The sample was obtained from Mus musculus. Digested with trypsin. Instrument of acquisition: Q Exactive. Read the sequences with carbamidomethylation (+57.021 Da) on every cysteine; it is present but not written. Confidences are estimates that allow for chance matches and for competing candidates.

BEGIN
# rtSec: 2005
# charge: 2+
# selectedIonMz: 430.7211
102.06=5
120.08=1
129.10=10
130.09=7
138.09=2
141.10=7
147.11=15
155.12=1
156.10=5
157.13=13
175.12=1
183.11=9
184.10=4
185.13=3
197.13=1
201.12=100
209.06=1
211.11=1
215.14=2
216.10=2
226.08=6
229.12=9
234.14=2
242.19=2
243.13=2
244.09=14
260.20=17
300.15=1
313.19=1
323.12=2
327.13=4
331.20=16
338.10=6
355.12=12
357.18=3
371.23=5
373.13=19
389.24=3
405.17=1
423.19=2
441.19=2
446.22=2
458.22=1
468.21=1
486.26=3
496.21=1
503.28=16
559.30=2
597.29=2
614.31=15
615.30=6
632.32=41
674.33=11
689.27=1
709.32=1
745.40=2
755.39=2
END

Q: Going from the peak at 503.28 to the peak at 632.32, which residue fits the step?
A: The spacing of 129.04 matches glutamate (E), whose residue mass is 129.04.

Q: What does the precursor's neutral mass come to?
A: Evaluating 2 × (m/z − 1.00728) gives 859.428 Da.

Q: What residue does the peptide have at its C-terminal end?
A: K = lysine.

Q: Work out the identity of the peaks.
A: 147.11 (y1 +K) | 260.20 (y2 +I) | 389.24 (y3 +E) | 503.28 (y4 +N) | 632.32 (y5 +E) | 745.40 (y6 +L) | 229.12 (b2 +DL) | 129.10 (y1-H2O) | 130.09 (y1-NH3) | 242.19 (y2-H2O) | 371.23 (y3-H2O) | 614.31 (y5-H2O) | 211.11 (b2-H2O) | 201.12 (a2) | 215.14 (LE-CO internal) | 216.10 (EN-CO internal) | 226.08 (EN-H2O internal) | 243.13 (LE internal) | 244.09 (EN internal) | 355.12 (ENE-H2O internal) | 357.18 (LEN internal) | 373.13 (ENE internal) | 102.06 (imm. E)

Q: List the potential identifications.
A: DLENEIK
Match confidence: 99%

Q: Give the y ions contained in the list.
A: y1, y2, y3, y4, y5 and y6.

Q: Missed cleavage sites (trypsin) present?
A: Zero.

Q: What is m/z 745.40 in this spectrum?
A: For m/z 745.40, the assignment is y6: the last 6 residues (LENEIK), charge 1+.

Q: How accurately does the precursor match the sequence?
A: The error is -1.2 ppm, given a calculated m/z of 430.7216.